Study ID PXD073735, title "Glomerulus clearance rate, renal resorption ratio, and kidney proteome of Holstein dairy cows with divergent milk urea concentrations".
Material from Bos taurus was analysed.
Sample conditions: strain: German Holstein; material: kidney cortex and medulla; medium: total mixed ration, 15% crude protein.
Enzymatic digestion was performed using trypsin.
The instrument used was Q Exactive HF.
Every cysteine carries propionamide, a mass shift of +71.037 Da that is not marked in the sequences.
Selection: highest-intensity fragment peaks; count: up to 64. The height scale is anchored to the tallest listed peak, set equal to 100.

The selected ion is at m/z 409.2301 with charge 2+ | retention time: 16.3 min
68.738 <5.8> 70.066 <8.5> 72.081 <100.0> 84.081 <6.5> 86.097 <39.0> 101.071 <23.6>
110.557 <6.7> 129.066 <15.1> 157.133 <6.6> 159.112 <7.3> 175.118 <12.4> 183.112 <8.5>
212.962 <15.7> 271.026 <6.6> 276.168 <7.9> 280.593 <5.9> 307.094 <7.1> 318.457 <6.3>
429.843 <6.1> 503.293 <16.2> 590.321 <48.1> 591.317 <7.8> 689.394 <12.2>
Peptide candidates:
  QVSP[Oxidation]SKR (confidence 0.70)
Peak identities: 70.066 (immonium P); 72.081 (immonium V); 84.081 (immonium K-NH3); 101.071 (a1+); 175.118 (y1+); 503.293 (y4+); 590.321 (y5+); 689.394 (y6+)